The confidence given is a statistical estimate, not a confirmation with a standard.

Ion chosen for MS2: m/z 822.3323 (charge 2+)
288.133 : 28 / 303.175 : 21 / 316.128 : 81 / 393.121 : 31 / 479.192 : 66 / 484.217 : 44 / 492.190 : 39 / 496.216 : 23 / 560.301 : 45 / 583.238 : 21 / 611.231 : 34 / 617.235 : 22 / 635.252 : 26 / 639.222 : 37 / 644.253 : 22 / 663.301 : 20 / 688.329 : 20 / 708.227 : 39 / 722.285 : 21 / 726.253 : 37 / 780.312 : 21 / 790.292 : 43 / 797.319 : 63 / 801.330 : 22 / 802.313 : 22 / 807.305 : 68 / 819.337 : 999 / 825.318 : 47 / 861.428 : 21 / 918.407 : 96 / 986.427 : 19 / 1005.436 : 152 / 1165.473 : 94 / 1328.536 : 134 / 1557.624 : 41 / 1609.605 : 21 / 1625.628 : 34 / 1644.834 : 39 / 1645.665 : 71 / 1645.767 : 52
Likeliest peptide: WEYC[Carbamidomethyl]SVPSC[Carbamidomethyl]GDQR
Assignment confidence: high
PTMs: carbamidomethylation on C4 and carbamidomethylation on C9
Elemental formula: C68H98N20O24S2
Calculated monoisotopic mass: 1642.6504 Da
Mass error: -0.2 ppm
Share of listed intensity explained: 72%
Cleavages seen: 8 of 12
Residues the ladder does not order: W1-E2, C9-D11, Q12-R13
Fragment assignments:
  288.133 a2
  303.175 y2
  316.128 b2
  479.192 b3
  583.238 y10^2
  635.252 y5
  639.222 b4
  722.285 y6
  726.253 b5
  801.330 y7-18
  802.313 y7-17
  807.305 b6-18
  819.337 y7
  825.318 b6
  918.407 y8
  1005.436 y9
  1165.473 y10
  1328.536 y11

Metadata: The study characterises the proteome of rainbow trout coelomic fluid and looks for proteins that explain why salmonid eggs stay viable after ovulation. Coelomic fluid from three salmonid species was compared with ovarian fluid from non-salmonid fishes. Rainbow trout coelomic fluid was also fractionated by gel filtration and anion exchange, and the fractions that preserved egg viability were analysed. Digest: trypsin. What were the spectra measured on? timsTOF Pro.